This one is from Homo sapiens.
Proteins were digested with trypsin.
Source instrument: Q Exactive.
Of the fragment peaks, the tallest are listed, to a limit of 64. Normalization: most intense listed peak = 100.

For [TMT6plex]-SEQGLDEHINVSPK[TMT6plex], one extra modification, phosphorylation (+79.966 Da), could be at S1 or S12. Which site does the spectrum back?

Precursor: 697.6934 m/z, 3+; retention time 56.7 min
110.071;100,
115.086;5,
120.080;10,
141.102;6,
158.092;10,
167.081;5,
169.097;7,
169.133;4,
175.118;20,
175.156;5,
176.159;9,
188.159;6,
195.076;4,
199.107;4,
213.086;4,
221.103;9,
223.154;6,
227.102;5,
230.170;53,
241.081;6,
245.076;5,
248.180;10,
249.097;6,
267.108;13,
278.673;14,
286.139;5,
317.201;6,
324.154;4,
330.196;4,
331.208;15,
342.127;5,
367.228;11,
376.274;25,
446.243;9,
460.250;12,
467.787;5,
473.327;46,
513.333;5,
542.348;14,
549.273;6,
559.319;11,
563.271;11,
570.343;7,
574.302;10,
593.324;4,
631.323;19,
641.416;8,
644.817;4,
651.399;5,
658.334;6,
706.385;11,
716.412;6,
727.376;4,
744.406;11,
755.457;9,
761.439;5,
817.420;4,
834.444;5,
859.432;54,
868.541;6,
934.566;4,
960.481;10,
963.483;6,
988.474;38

b4 at 631.323, b6 at 859.432 and b7 at 988.474 can be explained by S12 but not by S1. site: S12 | peptide: [TMT6plex]-SEQGLDEHINVS[Phospho]PK[TMT6plex].

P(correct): 0.99
Ions assigned: 376.274 y1, 473.327 y2, 549.273 y12³⁺, 317.201 b1, 446.243 b2, 574.302 b3, 631.323 b4, 744.406 b5, 859.432 b6, 988.474 b7, 563.271 b8²⁺, 542.348 y3-H3PO4, 641.416 y4-H3PO4, 755.457 y5-H3PO4, 868.541 y6-H3PO4, 727.376 b5-NH3, 716.412 a5, 960.481 a7, 245.076 int(DE), 249.097 int(EH-H2O), 267.108 int(EH), 286.139 int(GLD), 110.071 imm. H, 230.170 cleaved tag